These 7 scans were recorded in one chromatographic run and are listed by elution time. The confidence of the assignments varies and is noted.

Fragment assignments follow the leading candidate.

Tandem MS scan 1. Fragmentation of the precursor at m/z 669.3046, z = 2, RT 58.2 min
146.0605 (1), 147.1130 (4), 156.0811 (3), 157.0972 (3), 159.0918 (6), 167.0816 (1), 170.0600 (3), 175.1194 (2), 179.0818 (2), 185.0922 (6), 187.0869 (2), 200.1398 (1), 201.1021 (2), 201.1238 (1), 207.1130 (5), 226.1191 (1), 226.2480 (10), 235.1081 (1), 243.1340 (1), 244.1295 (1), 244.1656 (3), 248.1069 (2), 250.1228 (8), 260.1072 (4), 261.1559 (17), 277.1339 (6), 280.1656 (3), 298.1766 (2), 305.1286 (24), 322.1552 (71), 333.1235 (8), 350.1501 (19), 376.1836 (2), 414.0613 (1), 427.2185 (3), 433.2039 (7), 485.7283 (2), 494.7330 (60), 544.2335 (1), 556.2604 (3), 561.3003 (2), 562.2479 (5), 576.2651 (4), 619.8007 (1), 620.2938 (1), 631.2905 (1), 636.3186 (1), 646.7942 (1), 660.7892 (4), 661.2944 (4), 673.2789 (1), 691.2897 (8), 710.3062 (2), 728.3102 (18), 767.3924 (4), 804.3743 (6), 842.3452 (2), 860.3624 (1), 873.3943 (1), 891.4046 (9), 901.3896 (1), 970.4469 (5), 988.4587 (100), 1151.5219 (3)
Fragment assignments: y(9) (988.4587); a(2) (322.1552); y(9)(2+) (494.7330); b(2) (350.1501); y(2) (261.1559); y(8) (891.4046); y(6) (691.2897); y(4) (433.2039); y(7) (804.3743); imm. W (159.0918); internal PS (185.0922); y(5) (562.2479); y(9)-18 (970.4469); parent-17(2+) M+1 (661.2944); y(1) (147.1130); parent-17(2+) (660.7892); y(10)(2+) (576.2651); y(10) (1151.5219); internal PSIE (427.2185); internal PSIEE (556.2604); internal PS-28 (157.0972); internal PSI-18 (280.1656); y(9)-18(2+) (485.7283); internal PSI (298.1766); y(3) (376.1836); internal SI (201.1238); y(5)-18 (544.2335); y(6)-18 (673.2789); internal PS-18 (167.0816); y(2)-17 (244.1295); y(8)-18 (873.3943); internal IE (243.1340)
Call: WYPSIEEGN(deam)NK
Confidence: 98%
Formula: C60H84N14O21

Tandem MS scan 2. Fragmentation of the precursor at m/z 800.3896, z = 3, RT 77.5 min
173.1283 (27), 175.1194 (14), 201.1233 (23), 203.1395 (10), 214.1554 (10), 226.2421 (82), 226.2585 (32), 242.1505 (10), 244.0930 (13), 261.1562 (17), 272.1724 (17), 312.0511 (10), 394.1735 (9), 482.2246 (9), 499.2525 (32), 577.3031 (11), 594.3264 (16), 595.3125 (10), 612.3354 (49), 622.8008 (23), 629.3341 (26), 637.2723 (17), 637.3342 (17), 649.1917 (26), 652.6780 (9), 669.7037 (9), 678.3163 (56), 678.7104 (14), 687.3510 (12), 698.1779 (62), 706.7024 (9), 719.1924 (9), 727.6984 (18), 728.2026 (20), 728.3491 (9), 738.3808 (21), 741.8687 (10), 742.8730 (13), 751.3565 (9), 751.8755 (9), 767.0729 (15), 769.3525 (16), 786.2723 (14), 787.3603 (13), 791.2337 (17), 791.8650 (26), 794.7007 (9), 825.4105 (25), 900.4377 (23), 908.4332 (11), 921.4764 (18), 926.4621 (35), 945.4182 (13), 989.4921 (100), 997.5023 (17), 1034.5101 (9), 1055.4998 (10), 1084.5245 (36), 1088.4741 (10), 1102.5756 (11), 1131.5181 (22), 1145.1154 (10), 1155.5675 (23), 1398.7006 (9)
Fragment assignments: y(11) (1084.5245); y(9) (926.4621); y(10)(2+) (499.2525); a(2) (173.1283); y(8) (825.4105); y(12) (1155.5675); b(2) (201.1233); b(12) (1131.5181); y(7) (738.3808); y(10) (997.5023); y(6) (637.3342); y(2) (261.1562); b(7) (687.3510)
Call: TVGC(cam)VAVDSAGNLASATSTGGYVNK
Confidence: 90%
Formula: C99H163N29O38S; Cleavage: one end was not made by the enzyme

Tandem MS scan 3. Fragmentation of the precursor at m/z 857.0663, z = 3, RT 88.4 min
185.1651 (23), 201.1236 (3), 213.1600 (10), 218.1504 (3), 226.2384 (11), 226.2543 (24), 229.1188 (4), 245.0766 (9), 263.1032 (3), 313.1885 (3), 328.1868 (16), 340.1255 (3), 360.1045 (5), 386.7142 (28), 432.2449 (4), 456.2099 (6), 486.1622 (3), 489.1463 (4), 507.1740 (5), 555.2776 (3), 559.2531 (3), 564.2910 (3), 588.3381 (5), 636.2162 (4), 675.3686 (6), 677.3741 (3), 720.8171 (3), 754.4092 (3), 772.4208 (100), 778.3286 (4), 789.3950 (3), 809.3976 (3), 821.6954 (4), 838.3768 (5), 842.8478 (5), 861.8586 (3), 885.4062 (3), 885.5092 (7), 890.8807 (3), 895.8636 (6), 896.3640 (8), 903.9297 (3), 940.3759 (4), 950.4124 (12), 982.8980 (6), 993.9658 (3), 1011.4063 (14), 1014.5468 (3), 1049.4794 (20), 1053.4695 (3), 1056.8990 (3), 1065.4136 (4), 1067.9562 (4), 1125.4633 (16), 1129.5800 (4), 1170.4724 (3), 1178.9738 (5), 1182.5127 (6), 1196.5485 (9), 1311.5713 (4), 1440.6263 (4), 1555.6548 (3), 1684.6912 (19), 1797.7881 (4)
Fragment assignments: y(8) (772.4208); y(8)(2+) (386.7142); b(10) (1049.4794); b(15) (1684.6912); b(9) (950.4124); b(11) (1196.5485); internal DE (245.0766); y(9) (885.5092); y(7) (675.3686); internal PSGVD (456.2099); y(6) (588.3381); internal FDED (507.1740); b(15)(2+) (842.8478); internal DED (360.1045); internal DEDE (489.1463); y(11) (1129.5800); b(14)(2+) (778.3286); b(13) (1440.6263); y(4) (432.2449); b(16) (1797.7881); b(12) (1311.5713); b(14) (1555.6548); b(4) (340.1255); y(2)-17 (201.1236); b(16)-17(2+) (890.8807); b(5)-17 (486.1622); y(10) (1014.5468); internal PSGVDV (555.2776); internal NVV (313.1885); y(8)-18 (754.4092); b(13)(2+) (720.8171); internal FD (263.1032); y(2) (218.1504)
Call: N(-nh3)NAGYPHNVVFDEDEIPSGVDVAK
Confidence: 35%
Not ruled out: NN(-nh3)AGYPHNVVFDEDEIPSGVDVAK - 35%
Positional isomers that this scan does not fully resolve.

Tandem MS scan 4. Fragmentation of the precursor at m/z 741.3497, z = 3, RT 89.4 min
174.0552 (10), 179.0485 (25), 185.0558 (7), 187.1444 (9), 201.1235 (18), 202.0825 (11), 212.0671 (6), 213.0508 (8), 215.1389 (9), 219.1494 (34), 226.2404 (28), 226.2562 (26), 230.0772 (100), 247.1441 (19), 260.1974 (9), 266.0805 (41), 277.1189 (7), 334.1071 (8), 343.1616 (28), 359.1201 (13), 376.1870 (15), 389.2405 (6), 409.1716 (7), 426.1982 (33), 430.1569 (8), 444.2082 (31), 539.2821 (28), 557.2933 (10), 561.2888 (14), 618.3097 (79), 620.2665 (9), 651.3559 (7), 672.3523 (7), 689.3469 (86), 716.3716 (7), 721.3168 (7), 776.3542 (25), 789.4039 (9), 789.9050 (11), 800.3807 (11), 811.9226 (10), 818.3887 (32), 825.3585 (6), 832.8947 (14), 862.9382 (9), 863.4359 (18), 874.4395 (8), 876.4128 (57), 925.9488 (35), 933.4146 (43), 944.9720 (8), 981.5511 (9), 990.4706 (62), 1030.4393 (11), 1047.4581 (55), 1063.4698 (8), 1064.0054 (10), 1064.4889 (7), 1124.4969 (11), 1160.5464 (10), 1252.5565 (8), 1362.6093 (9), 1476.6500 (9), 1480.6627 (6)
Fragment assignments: b(2) (230.0772); y(7) (689.3469); y(6) (618.3097); y(10) (1047.4581); y(9) (933.4146); b(4)-18 (426.1982); y(8) (818.3887); b(4) (444.2082); b(3) (343.1616); b(5)-18 (539.2821); y(5) (561.2888); internal NDE (359.1201); y(10)-17 (1030.4393); y(8)-18 (800.3807); a(2) (202.0825); y(11) (1160.5464); b(5) (557.2933); internal LT (215.1389); y(2) (260.1974); y(14) (1476.6500); internal LT-28 (187.1444); y(13) (1362.6093); internal NDEA (430.1569); b(2)-17 (213.0508); b(2)-18 (212.0671); y(3) (389.2405)
Call: DNLTLWNSDINDEAGGDEIK isolated at M+3
Confidence: 98%
Formula: C93H143N25O38

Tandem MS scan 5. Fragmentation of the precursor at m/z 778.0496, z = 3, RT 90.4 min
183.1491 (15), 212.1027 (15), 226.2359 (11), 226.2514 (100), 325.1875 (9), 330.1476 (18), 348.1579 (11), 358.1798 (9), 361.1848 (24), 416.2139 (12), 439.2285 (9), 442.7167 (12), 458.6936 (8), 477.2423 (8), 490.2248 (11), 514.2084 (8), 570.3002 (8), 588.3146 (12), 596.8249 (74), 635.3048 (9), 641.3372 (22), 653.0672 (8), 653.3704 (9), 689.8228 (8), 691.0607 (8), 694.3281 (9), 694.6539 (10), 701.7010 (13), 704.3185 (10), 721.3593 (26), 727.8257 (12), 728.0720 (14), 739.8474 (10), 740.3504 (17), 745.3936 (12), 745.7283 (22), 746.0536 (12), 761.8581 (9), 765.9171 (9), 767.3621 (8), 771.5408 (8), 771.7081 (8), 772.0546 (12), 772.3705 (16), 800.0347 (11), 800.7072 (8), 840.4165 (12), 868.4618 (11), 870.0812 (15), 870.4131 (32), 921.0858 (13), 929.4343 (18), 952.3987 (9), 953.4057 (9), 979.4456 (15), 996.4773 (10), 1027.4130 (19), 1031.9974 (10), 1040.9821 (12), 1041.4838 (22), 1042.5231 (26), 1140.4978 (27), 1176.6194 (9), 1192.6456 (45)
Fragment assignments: y(11)(2+) (596.8249); y(11) (1192.6456); b(9) (1140.4978); b(9)-98 (1042.5231); parent-98(3+) M+1 (745.7283); y(6) (641.3372); b(8) (1027.4130); b(8)-98 (929.4343); parent-17(3+) (772.3705); parent-98(3+) (745.3936); y(11)-17(2+) (588.3146); y(15)-18(2+) (840.4165); y(8) (868.4618); b(6)-98 (704.3185); internal IPN (325.1875); internal PNLN (439.2285); b(5) (635.3048); y(14)(2+) (765.9171); y(12)(2+) (653.3704); b(8)(2+) (514.2084); y(5) (570.3002)
Call: DDYKIS(ph)PQIPNLNLATHQGK
Confidence: 90%
Formula: C99H159N28O35P

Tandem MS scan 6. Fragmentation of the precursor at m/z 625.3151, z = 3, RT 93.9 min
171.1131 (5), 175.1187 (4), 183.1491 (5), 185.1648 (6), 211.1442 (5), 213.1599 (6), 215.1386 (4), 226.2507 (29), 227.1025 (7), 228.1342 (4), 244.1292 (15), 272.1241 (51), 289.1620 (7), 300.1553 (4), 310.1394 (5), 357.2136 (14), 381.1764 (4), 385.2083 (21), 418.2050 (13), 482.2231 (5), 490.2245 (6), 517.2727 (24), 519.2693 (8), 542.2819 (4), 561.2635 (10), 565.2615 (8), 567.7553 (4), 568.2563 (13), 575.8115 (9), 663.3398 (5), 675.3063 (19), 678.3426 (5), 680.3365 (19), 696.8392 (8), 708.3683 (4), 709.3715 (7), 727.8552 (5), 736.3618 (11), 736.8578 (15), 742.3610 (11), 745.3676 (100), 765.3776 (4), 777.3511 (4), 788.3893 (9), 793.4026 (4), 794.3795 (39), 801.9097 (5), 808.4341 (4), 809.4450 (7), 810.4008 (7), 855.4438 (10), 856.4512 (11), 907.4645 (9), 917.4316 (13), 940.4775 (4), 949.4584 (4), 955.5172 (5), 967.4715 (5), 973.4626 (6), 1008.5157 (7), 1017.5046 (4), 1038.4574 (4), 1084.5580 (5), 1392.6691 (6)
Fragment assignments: y(13)(2+) (745.3676); b(3) (272.1241); y(6) (794.3795); y(4) (517.2727); b(4) (385.2083); y(5) (680.3365); a(3) (244.1292); y(13)-17(2+) (736.8578); a(4) (357.2136); y(3) (418.2050); y(13)-18(2+) (736.3618); y(7) (907.4645); y(12)(2+) (696.8392); y(2) (289.1620); y(8) (1008.5157); internal VI-28 (185.1648); y(12) (1392.6691); internal VI (213.1599); b(10) (967.4715); y(14)(2+) (801.9097); internal IP-28 (183.1491); internal PPDAT (482.2231); internal PPD (310.1394); internal IP (211.1442); internal TL (215.1386); y(1) (175.1187); y(14)-17(2+) (793.4026); internal PPDA (381.1764); b(10)-18 (949.4584); y(6)-17 (777.3511); b(8) (765.3776); internal LN (228.1342)
Call: N(deam)GVIPPDATTLNYVENR
Confidence: 95%
Formula: C81H128N22O29

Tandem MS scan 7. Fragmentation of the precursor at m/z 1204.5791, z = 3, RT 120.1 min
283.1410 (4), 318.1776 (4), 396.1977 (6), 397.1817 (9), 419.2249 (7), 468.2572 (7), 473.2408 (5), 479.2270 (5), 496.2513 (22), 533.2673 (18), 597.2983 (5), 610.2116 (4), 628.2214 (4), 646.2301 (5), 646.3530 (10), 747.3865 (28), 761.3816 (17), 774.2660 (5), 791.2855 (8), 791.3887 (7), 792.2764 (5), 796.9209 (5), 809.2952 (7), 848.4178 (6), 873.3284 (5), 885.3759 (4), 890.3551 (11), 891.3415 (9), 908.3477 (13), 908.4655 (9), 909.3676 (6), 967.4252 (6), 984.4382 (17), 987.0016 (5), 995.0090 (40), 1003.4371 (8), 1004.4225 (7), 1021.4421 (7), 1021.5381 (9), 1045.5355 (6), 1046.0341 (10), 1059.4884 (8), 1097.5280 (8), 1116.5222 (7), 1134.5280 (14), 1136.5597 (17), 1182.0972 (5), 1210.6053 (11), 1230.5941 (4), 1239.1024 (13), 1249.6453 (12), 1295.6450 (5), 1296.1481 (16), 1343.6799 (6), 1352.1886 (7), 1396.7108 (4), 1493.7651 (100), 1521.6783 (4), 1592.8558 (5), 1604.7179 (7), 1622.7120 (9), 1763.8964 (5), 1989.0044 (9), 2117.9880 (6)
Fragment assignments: y(13) (1493.7651); y(18)(2+) (995.0090); y(13)(2+) (747.3865); internal PQGNV (496.2513); y(5) (533.2673); y(7) (761.3816); y(10) (1136.5597); y(25)(2+) M+1 (1296.1481); b(10) (1134.5280); y(24)(2+) (1239.1024); y(11) (1249.6453); b(8)-18 (890.3551); y(19)(2+) M+1 (1046.0341); y(6) (646.3530); b(8)-17 (891.3415); b(16) (1622.7120); y(9) (1021.5381); internal PQGN (397.1817); y(18) (1989.0044); b(7)-18 (791.2855); b(9)-18 (1003.4371); b(9)-17 (1004.4225); y(26)(2+) (1352.1886); b(7) (809.2952); b(10)-18 (1116.5222); b(9) (1021.4421); y(4) (419.2249); b(16)-18 (1604.7179); y(26)-17(2+) (1343.6799); y(19)(2+) (1045.5355); y(16) (1763.8964); y(25)(2+) (1295.6450); internal PFLD (473.2408); b(6) (646.2301); y(14)(2+) (796.9209); b(7)-17 (792.2764); b(6)-18 (628.2214); y(3) (318.1776); b(15) (1521.6783); y(12) (1396.7108); internal PQG (283.1410); y(24)-17(2+) (1230.5941)
Call: ENDEGTYVLLN(deam)GSGATPQGNVPFLDLFDINTGNK isolated at M+1
Confidence: 90%
Formula: C158H240N40O57

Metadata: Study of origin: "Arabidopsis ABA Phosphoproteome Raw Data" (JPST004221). This sample is of Arabidopsis thaliana origin. Proteins were digested with trypsin. Instrument used: Q Exactive. Fragmentation used: HCD.